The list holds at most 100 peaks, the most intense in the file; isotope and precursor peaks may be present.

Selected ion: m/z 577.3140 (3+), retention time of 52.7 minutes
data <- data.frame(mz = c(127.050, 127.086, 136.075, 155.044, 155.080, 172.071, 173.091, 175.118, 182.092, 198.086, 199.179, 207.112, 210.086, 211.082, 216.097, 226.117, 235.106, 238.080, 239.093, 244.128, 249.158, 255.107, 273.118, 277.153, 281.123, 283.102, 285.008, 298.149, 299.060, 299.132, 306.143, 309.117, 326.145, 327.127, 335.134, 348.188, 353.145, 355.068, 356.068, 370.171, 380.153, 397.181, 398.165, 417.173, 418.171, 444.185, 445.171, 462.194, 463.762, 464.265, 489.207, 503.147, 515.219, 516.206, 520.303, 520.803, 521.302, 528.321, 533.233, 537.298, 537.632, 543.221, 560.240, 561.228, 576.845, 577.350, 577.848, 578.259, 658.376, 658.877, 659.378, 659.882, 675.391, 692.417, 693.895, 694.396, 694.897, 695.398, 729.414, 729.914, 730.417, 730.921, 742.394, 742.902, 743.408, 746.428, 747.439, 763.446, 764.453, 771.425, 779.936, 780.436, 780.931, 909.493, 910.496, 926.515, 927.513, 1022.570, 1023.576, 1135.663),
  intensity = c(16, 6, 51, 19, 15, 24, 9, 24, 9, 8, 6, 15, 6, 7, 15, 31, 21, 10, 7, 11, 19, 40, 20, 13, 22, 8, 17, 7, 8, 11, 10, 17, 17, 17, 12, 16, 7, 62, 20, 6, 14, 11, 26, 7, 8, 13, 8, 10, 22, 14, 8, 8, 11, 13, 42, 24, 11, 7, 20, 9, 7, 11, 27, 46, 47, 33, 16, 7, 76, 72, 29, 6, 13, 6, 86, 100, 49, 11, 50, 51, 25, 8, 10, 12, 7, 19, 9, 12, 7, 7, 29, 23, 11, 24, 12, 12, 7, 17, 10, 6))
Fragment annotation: {"175.12": "y1", "692.42": "y5", "763.45": "y6", "926.52": "y7", "463.76": "y7^2", "520.30": "y8^2", "658.38": "y10^2", "693.90": "y11^2", "729.41": "y12^2", "779.94": "y13^2", "172.07": "b2", "273.12": "b3", "528.32": "y4-17", "675.39": "y5-17", "746.43": "y6-17", "909.49": "y7-17", "1022.57": "y8-17", "1135.66": "y9-17", "771.43": "y13-17^2", "155.04": "b2-17", "255.11": "b3-18", "326.15": "b4-18", "327.13": "b4-17", "397.18": "b5-18", "398.17": "b5-17", "560.24": "b6-18", "561.23": "b6-17", "155.08": "TA-18 internal", "173.09": "TA internal", "198.09": "NT-18 internal", "207.11": "AY-28 internal", "216.10": "NT internal", "226.12": "TAA-18 internal", "235.11": "AY internal", "244.13": "TAA internal", "249.16": "YL-28 internal", "277.15": "YL internal", "306.14": "AAY internal", "348.19": "AYL internal", "136.08": "imm Y", "464.27": "y7^2 iso1", "520.80": "y8^2 iso1", "521.30": "y8^2 iso2", "658.88": "y10^2 iso1", "659.38": "y10^2 iso2", "659.88": "y10^2 iso3", "694.40": "y11^2 iso1", "694.90": "y11^2 iso2", "695.40": "y11^2 iso3", "729.91": "y12^2 iso1", "730.42": "y12^2 iso2", "730.92": "y12^2 iso3", "764.45": "y6 iso1", "780.44": "y13^2 iso1", "780.93": "y13^2 iso2", "910.50": "y7-17 iso1", "927.51": "y7 iso1", "1023.58": "y8-17 iso1"}
Interpretation: GNTAAYLLYAFTRIR
Chance of being right: 99%
Modifications: none
Formula: C80H124N22O21
Calculated monoisotopic mass: 1728.9311 Da
Share of listed intensity explained: 72%
Source protein: Arginine--tRNA ligase, cytoplasmic (RARS1, P54136)
Organism: Homo sapiens
Observed mass: 1728.920 Da
Order not fixed by the main ion series: G1-N2, Y6-L7, F11-I14

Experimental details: Sample organism: Homo sapiens. Proteolysis was carried out with trypsin. These are HCD spectra.